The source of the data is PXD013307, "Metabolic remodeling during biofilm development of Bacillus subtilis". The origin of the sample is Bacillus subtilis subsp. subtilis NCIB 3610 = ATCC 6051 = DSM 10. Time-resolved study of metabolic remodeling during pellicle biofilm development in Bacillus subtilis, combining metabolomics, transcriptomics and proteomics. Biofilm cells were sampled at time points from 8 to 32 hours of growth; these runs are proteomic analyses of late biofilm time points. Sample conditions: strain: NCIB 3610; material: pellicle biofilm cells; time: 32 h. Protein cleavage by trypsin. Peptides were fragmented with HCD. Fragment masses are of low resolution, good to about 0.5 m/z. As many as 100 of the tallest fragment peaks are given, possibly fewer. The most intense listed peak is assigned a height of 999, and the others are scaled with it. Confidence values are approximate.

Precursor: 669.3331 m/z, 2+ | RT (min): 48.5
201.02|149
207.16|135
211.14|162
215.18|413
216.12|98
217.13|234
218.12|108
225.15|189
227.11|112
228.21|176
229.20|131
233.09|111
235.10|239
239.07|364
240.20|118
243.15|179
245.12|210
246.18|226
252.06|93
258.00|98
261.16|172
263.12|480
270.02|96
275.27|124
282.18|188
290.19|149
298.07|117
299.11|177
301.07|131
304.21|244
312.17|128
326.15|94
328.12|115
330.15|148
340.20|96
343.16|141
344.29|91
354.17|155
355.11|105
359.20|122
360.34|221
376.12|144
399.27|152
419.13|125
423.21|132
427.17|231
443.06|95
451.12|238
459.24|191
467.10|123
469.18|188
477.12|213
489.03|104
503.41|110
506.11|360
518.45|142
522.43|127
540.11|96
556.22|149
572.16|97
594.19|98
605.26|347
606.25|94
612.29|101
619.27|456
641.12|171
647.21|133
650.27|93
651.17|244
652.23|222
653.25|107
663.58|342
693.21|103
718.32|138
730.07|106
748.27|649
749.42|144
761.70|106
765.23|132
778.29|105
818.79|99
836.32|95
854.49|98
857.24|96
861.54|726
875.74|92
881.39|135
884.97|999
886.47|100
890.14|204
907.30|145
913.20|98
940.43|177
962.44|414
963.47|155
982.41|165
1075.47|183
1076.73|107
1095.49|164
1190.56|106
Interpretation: FDLTLEISEDR (99%)
Formula: C58H92N14O22; Mass error: +0.4 ppm; Matched intensity: 27%; Bond coverage: 9 of 10; Protein match: Dimodular nonribosomal peptide synthase (dhbF, P45745); Location: 1429-1439
Labelled peaks: 861.54 (y_7+), 748.27 (y_6+), 263.12 (b_2+), 619.27 (y_5+), 962.44 (y_8+), 506.11 (y_4+), 235.10 (a_2+), 477.12 (b_4+), 245.12 (b_2-H2O+), 459.24 (b_4-H2O+), 1075.47 (y_9+), 963.47 (y_8+ iso1), 290.19 (y_2+), 376.12 (b_3+), 749.42 (y_6+ iso1), 419.13 (y_3+), 1190.56 (y_10+)